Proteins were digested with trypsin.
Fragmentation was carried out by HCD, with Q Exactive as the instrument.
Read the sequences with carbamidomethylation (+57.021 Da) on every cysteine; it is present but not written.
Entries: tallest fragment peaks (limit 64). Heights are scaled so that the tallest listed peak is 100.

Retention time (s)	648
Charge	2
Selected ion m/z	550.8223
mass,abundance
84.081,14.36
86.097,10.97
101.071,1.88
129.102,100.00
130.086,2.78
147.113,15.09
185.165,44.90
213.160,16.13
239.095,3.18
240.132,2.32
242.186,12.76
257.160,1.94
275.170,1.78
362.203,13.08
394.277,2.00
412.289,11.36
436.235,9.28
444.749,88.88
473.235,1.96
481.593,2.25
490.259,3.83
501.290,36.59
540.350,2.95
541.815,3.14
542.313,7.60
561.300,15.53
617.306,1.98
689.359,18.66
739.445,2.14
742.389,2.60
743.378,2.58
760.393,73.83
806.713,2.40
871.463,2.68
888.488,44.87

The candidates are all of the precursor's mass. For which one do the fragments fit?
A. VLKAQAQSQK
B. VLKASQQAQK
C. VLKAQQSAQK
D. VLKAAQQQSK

The answer is A. Matched b and y ions by option: 14 for A, 9 for B, 11 for C and 11 for D.

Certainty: 90%
Identified fragments:
- 129.10: y1-H2O
- 444.75: y8^2+
- 760.39: y7
- 185.17: a2
- 888.49: y8
- 501.29: y9^2+
- 689.36: y6
- 213.16: b2
- 561.30: y5
- 147.11: y1
- 84.08: imm K-NH3
- 362.20: y3
- 242.19: int(LK)
- 412.29: b4
- 86.10: imm L/I
- 436.24: y8-NH3^2+
- 542.31: p-NH3^2+
- 490.26: y4
- 541.82: p-H2O^2+
- 540.35: b5
- 130.09: y1-NH3
- 871.46: y8-NH3
- 742.39: y7-H2O
- 739.45: b7
- 394.28: b4-H2O
- 473.24: y4-NH3
- 257.16: y2-H2O
- 101.07: imm Q
- 275.17: y2